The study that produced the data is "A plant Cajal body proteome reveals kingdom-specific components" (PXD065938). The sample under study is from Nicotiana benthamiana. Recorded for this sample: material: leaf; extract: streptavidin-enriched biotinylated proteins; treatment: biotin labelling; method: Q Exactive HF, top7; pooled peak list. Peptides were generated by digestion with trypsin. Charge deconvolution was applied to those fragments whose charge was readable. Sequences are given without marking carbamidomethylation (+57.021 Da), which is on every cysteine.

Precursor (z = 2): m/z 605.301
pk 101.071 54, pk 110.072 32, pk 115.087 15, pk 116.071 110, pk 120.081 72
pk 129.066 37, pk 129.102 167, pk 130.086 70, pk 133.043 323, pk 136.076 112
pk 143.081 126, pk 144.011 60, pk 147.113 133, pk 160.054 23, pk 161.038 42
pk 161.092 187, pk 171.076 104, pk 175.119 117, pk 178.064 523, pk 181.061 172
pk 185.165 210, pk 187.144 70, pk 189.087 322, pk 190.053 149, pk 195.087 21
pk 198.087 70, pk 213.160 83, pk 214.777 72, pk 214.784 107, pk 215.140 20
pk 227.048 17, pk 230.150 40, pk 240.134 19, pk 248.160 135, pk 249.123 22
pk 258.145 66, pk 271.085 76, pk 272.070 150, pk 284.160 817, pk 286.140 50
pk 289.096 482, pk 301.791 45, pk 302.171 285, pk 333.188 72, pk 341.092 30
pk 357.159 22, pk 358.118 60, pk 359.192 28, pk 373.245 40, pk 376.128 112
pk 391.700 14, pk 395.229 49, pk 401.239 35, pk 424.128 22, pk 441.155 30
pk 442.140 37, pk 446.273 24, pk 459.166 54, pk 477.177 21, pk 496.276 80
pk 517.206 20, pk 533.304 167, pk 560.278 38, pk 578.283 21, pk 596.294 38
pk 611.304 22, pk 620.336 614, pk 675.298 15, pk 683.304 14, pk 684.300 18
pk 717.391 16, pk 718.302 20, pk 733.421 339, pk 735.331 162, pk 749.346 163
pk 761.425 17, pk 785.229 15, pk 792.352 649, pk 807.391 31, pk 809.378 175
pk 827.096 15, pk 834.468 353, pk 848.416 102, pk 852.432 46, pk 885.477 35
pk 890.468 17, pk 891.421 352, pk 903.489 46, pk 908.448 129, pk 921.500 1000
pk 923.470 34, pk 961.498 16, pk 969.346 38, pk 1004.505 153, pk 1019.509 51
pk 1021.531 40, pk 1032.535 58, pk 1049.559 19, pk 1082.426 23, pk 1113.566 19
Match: CQSTLSSIASR (0.99)
Modified residues: only the fixed ones
Chemical formula: C47H84N16O19S
Monoisotopic mass: 1208.5819 Da
Share of listed intensity explained: 46%
Observed mass: 1208.587 Da
Interpreted peaks: immonium Q at 101.071, a1 at 133.043, y1 at 175.119, b2-H2O at 271.085, b2-NH3 at 272.070, internal STL-H2O at 284.160, b2 at 289.096, internal STL at 302.171, y3 at 333.188, b3-H2O at 358.118, internal SSIA at 359.192, b3 at 376.128, internal LSSI at 401.239, y4 at 446.273, b4-H2O at 459.166, b4 at 477.177, y5 at 533.304, precursor-H2O²⁺ at 596.294, y6 at 620.336, y7 at 733.421, y8 at 834.468, y9-H2O at 903.489, y9 at 921.500, y10-NH3 at 1032.535, y10 at 1049.559